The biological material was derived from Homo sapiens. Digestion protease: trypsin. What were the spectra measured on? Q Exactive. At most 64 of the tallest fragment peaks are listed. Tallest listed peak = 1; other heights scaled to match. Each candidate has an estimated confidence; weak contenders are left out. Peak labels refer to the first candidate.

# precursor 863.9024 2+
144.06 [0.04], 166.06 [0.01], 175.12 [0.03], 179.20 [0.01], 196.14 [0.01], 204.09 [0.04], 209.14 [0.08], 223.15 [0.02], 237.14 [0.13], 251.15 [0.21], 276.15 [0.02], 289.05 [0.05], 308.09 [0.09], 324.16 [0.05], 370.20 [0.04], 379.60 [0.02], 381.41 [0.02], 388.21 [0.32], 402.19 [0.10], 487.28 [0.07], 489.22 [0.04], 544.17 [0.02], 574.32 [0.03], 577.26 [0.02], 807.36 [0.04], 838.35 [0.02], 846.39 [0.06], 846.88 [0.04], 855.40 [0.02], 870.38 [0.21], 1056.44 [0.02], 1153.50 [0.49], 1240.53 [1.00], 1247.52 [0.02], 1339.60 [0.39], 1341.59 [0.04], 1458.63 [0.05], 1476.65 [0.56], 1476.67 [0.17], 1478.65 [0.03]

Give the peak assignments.
175.12 [y1+], 870.38 [y7+], 1056.44 [y9+], 1153.50 [y10+], 577.26 [y10++], 1240.53 [y11+], 1339.60 [y12+], 1476.65 [y13+], 807.36 [y14++], 251.15 [b2+], 388.21 [b3+], 487.28 [b4+], 574.32 [b5+], 1458.63 [y13-H2O+], 370.20 [b3-H2O+], 223.15 [a2+], 855.40 [prec-NH3++], 209.14 [internal-HV-CO], 237.14 [internal-HV], 324.16 [internal-HVS]

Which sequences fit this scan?
LHHVSPADSGEYVC(+57.02)R
P(correct): 0.99

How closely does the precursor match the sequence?
Computed m/z 863.9019, giving +0.5 ppm error.

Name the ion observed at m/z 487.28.
The signal at m/z 487.28 corresponds to b4+, namely the first 4 residues (LHHV), charge 1+.